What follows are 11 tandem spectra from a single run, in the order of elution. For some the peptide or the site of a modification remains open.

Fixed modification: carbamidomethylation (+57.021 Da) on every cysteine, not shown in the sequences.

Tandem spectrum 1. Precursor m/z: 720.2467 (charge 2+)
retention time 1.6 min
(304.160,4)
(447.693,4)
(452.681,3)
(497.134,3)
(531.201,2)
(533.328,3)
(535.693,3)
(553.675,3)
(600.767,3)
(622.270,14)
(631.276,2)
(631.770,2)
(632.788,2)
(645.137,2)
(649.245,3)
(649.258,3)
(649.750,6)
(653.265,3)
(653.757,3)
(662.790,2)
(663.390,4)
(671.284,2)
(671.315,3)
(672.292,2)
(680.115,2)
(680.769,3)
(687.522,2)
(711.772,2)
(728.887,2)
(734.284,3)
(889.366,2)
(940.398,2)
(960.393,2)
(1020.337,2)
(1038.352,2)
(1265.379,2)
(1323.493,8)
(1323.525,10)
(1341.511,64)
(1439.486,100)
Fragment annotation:
- 304.160: y2
- 1265.379: b10
- 531.201: y4-NH3
- 1038.352: b9-H3PO4
- 1439.486: prec
ID: RNTS[Phospho]AS[Phospho]DEDER, probability 30%; RNT[Phospho]SAS[Phospho]DEDER, probability 20%; RNT[Phospho]S[Phospho]ASDEDER, probability 10%

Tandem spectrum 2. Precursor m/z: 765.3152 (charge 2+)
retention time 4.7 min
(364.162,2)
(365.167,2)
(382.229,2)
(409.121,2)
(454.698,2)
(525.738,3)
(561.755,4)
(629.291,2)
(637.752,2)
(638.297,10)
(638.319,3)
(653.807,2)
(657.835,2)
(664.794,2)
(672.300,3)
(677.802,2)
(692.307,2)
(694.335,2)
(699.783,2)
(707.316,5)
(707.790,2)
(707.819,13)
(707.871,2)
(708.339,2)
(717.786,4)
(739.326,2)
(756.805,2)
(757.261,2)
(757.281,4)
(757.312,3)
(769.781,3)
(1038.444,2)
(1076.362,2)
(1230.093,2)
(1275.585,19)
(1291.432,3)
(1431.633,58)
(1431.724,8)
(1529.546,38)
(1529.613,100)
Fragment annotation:
- 694.335: y6
- 525.738: y10(2+)
- 1275.585: y13
- 638.297: y13(2+)
- 629.291: y13-H2O(2+)
- 756.805: prec-NH3(2+)
- 1529.613: prec
ID: SS[Phospho]PGAGPSDHHSASR, probability 40%; S[Phospho]SPGAGPSDHHSASR, probability 20%

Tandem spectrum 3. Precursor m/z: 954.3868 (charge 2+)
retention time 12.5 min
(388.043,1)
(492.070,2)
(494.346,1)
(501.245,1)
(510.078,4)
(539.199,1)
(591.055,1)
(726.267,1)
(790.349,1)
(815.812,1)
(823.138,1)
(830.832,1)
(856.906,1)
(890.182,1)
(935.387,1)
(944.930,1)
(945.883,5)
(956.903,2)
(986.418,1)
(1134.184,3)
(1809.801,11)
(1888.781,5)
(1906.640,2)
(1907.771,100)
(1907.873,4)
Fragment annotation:
- 501.245: y4
- 539.199: b4
- 945.883: prec-NH3(2+)
- 1907.771: prec
ID: RQSS[Phospho]GSATNVAST[Phospho]PDNR, probability 15%; RQS[Phospho]SGSATNVAST[Phospho]PDNR, probability 15%; RQSS[Phospho]GSATNVAS[Phospho]TPDNR, probability 5%; RQS[Phospho]SGSATNVAS[Phospho]TPDNR, probability 5%

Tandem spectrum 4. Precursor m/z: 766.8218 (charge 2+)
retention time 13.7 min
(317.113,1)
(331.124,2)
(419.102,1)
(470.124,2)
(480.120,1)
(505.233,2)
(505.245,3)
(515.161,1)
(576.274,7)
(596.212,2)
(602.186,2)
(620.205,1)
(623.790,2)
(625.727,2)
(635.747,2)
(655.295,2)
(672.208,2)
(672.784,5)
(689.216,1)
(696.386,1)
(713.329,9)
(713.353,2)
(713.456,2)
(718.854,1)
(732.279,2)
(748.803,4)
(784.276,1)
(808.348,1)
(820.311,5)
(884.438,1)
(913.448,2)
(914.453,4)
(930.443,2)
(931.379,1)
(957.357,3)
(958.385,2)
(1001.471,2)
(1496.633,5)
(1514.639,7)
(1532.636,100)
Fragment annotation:
- 505.233: y4
- 576.274: y5
- 713.329: y6
- 913.448: y8
- 672.784: y11(2+)
- 620.205: b5
- 820.311: b7
- 957.357: b8
- 515.161: b4-H2O
- 602.186: b5-H2O
- 689.216: b6-H2O
- 1532.636: prec
ID: STTY[Phospho]SSLHASENR, probability 75%; STT[Phospho]YSSLHASENR, probability 10%

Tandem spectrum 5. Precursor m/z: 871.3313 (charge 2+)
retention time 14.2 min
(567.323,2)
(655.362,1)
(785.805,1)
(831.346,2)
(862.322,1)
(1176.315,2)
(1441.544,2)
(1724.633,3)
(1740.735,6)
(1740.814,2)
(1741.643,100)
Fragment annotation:
- 567.323: y5
- 1441.544: y11
- 862.322: prec-H2O(2+)
- 1741.643: prec
ID: GDQCCYSHS[Phospho]PPTPR, probability 35%; GDQCCY[Phospho]SHSPPTPR, probability 20%; GDQCCYS[Phospho]HSPPTPR, probability 5%

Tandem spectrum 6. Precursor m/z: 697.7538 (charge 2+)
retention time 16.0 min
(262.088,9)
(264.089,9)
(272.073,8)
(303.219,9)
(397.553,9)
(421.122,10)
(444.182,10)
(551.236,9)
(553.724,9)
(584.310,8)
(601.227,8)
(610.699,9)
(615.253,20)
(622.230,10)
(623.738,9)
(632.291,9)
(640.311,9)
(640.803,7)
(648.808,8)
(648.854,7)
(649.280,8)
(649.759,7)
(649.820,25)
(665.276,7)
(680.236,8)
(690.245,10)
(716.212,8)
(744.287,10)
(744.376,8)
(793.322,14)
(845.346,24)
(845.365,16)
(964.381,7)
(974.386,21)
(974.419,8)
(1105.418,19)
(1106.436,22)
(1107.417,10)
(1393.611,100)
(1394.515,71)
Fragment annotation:
- 615.253: y4
- 744.287: y5
- 845.346: y6
- 974.386: y7
- 1105.418: y8
- 421.122: b3
- 272.073: b2-H2O
- 262.088: a2
ID: CEMETEY[Phospho]QPK, probability 99%

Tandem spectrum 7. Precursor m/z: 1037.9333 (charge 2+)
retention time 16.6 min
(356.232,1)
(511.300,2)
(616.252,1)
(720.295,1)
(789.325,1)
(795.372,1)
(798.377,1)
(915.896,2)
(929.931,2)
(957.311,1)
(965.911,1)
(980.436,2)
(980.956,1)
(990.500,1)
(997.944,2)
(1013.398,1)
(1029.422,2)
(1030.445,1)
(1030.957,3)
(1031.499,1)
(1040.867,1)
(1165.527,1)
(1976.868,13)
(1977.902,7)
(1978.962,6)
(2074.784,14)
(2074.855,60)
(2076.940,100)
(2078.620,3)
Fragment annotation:
- 511.300: y4
- 1165.527: y9
- 915.896: b17-H3PO4(2+)
- 1029.422: prec-NH3(2+)
- 2074.855: prec
ID: S[Phospho]QVNGEAGSYEM[Oxidation]TNQHVK, probability 35%; SQVNGEAGS[Phospho]YEM[Oxidation]TNQHVK, probability 20%

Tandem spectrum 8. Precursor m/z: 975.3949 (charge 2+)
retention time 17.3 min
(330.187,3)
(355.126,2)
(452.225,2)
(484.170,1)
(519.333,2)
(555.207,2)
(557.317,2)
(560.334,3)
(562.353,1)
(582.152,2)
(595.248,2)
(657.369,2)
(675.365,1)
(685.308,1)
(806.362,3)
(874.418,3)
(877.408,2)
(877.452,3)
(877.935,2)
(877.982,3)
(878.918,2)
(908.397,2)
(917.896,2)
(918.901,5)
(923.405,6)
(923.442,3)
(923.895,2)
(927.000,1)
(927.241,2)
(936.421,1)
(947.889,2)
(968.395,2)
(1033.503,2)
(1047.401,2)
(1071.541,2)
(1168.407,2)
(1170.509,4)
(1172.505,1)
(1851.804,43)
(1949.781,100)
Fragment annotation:
- 560.334: y5
- 675.365: y6
- 582.152: b4
- 657.369: y6-H2O
- 968.395: y8-NH3
- 1071.541: y10-H3PO4
- 355.126: b3-H3PO4
- 484.170: b4-H3PO4
- 555.207: b5-H3PO4
- 1949.781: prec
ID: [Acetyl]-S[Phospho]DQEAKPST[Phospho]EDLGDKK, probability 45%; [Acetyl]-S[Phospho]DQEAKPS[Phospho]TEDLGDKK, probability 40%

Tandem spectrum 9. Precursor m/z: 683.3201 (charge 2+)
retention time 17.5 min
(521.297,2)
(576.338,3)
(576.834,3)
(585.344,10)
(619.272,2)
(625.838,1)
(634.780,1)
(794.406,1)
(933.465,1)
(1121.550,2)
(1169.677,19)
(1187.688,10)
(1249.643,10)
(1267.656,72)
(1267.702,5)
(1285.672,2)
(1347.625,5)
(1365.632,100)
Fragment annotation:
- 933.465: b8-H3PO4
- 1121.550: b10-H3PO4
- 1365.632: prec
ID: RLS[Phospho]SLRAS[Phospho]TSK, probability 15%; RLSS[Phospho]LRAS[Phospho]TSK, probability 15%; RLS[Phospho]S[Phospho]LRASTSK, probability 10%; RLS[Phospho]SLRASTS[Phospho]K, probability 5%

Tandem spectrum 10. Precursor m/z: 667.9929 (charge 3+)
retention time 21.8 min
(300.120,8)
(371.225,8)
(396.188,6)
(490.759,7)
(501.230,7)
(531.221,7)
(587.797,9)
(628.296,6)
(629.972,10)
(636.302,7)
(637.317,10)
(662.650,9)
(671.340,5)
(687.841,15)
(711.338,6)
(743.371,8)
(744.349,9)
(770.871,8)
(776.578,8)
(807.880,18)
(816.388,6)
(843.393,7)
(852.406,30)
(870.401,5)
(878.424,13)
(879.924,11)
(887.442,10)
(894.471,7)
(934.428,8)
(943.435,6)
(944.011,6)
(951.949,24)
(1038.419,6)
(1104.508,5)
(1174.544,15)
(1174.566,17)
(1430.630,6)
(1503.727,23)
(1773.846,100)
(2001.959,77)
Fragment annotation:
- 1174.544: y9
- 637.317: y10(2+)
- 687.841: y11(2+)
- 1503.727: y12
- 816.388: y13(2+)
- 1773.846: y15
- 887.442: y15(2+)
- 951.949: y16(2+)
- 628.296: b6
- 807.880: y13-NH3(2+)
- 843.393: y14-NH3(2+)
- 878.424: y15-H2O(2+)
- 943.435: y16-NH3(2+)
- 711.338: b7-H2O
- 2001.959: prec
ID: VEAAQETVADY[Phospho]QQTIKK, probability 90%

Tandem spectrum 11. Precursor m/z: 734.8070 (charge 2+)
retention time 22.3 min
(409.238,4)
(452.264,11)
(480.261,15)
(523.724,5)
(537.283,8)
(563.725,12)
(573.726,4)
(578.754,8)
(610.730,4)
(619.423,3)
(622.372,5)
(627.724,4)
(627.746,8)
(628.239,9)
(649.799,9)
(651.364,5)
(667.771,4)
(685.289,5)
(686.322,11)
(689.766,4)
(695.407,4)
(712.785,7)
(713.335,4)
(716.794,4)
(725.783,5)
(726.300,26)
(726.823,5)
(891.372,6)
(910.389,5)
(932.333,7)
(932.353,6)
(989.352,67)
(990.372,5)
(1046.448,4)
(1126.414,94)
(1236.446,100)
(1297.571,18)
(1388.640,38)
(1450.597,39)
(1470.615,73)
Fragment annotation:
- 932.333: y6
- 989.352: y7
- 1126.414: y8
- 627.746: y9(2+)
- 480.261: b4
- 537.283: b5
- 1236.446: y9-H2O
- 452.264: a4
- 726.300: prec-NH3(2+)
ID: TLQHGLY[Phospho]Y[Phospho]ASR, probability 35%; TLQHGLY[Phospho]YAS[Phospho]R, probability 30%; TLQHGLYY[Phospho]AS[Phospho]R, probability 20%

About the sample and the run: The sample analysed here came from Homo sapiens. Conditions of this sample: strain: HEK293T; material: cell lysate; extract: TiO2 phosphopeptide enrichment. The proteins underwent trypsin digestion.